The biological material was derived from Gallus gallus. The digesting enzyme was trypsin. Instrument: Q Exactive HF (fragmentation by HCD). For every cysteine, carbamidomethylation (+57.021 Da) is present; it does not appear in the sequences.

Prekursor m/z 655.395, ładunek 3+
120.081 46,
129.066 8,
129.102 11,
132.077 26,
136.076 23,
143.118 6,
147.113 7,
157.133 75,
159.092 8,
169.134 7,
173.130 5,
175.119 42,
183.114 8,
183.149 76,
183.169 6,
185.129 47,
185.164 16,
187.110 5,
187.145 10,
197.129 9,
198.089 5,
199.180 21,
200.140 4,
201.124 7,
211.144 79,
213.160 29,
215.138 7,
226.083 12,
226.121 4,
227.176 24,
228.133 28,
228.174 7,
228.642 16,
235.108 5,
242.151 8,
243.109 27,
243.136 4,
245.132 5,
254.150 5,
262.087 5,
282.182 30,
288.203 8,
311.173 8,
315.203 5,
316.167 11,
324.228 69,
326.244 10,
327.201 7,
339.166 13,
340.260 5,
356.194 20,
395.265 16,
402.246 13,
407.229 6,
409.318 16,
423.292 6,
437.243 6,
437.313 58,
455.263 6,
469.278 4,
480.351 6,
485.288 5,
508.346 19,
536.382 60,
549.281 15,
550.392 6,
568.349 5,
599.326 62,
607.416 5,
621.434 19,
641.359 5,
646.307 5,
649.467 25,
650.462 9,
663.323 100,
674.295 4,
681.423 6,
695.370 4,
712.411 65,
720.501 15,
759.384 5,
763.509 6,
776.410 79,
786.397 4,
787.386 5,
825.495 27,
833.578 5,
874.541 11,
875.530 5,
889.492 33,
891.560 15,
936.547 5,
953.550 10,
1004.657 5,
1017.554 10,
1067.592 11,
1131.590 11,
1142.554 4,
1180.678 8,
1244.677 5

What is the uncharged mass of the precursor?
With 1.00728 as the proton mass, (m/z − 1.00728) × 3 = 1963.163 Da.

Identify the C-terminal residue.
Arginine (R).

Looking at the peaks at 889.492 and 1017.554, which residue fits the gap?
A gap of 128.062 fits glutamine (Q), residue mass 128.059.

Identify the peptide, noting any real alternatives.
LAPLLLVLNQLINM(+15.99)NLR (0.99)

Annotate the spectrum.
a2 (157.133); y1 (175.119); b2 (185.129); b3 (282.182); y2 (288.203); int PLL (324.228); int LLV (326.244); int VLN (327.201); int LLL (340.260); int LNQ (356.194); b4 (395.265); y3 (402.246); int PLLL (437.313); int VLNQ (455.263); int LNQL (469.278); a5 (480.351); b5 (508.346); int PLLLV (536.382); y4 (549.281); y5-CH4SO (599.326); b6 (621.434); int PLLLVL (649.467); y5 (663.323); y6-CH4SO (712.411); b7 (720.501); y6-NH3 (759.384); y6 (776.410); y7-CH4SO (825.495); b8 (833.578); y7 (889.492); y8-CH4SO (953.550); y8 (1017.554); y9-CH4SO (1067.592); y9 (1131.590); y10-CH4SO (1180.678); y10 (1244.677)

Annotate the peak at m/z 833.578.
Peak m/z 833.578 -> b8: the first 8 residues (LAPLLLVL), charge 1+.